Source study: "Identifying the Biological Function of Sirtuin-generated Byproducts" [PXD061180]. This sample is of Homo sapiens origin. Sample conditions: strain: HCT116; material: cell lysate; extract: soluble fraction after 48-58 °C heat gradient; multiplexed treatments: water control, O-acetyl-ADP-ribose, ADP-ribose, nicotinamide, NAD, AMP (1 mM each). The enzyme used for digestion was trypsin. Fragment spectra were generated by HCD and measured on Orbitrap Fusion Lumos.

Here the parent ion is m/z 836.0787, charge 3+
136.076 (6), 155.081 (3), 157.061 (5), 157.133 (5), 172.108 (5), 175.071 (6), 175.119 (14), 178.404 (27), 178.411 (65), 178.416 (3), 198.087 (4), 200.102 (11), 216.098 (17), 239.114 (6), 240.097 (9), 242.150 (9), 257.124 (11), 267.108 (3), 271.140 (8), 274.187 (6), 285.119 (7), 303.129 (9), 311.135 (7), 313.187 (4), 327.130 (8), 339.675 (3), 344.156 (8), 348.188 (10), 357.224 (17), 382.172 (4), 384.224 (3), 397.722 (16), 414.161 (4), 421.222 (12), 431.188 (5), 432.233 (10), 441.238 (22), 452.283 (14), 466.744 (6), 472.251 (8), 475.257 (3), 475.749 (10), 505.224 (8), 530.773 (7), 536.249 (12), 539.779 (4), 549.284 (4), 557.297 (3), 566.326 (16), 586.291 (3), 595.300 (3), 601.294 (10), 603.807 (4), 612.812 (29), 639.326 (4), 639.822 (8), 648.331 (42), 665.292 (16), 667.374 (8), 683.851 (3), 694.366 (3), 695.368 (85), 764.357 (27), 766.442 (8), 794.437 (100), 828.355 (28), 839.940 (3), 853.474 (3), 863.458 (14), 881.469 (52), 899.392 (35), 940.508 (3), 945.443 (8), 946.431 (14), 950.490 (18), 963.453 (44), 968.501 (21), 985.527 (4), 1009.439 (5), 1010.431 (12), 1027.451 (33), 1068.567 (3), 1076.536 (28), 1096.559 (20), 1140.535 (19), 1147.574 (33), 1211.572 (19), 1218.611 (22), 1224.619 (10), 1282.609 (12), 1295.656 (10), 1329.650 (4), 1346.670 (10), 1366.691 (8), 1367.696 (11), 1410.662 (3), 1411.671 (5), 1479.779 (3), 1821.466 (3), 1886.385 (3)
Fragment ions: 136.076: immonium Y, 157.061: int. SS-H2O, 172.108: int. QA-CO, 175.071: int. SS, 175.119: y1, 198.087: int. SQ-H2O, 200.102: int. QA, 216.098: int. SQ, 242.150: int. IQ, 257.124: int. QQ, 271.140: int. QAA, 274.187: y2, 285.119: int. SSQ-H2O, 303.129: int. SSQ, 313.187: int. AIQ, 344.156: int. SQQ, 357.224: y3-CH4SO, 384.224: int. QAAI, 421.222: y3, 431.188: int. SSQQ, 452.283: b1, 472.251: y4-CH4SO, 505.224: y8-H2O(2+), 536.249: y4, 566.326: b2, 601.294: y5-CH4SO, 665.292: y5, 667.374: a3, 695.368: b3, 764.357: y6-CH4SO, 766.442: a4, 794.437: b4, 828.355: y6, 853.474: a5, 863.458: b5-H2O, 881.469: b5, 899.392: y7, 940.508: a6, 950.490: b6-H2O, 963.453: y8-CH4SO, 968.501: b6, 1009.439: y8-H2O, 1010.431: y8-NH3, 1027.451: y8, 1068.567: a7, 1076.536: y9-CH4SO, 1096.559: b7, 1140.535: y9, 1147.574: y10-CH4SO, 1211.572: y10, 1218.611: y11-CH4SO, 1224.619: b8, 1282.609: y11, 1295.656: b9, 1346.670: y12-CH4SO, 1366.691: b10, 1367.696: b10+i, 1410.662: y12, 1479.779: b11
Peptide: [TMTpro]-FNEVSSQQAAIQAYEDM[Oxidation]VR, probability 0.99
Modifications: a TMTpro tag on the N-terminus and oxidation on M17; Formula: C101[13C]7H169N27[15N]2O37S; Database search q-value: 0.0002; Protein: Ferroptosis suppressor protein 1 (AIFM2, Q9BRQ8); Residues the ladder does not order: none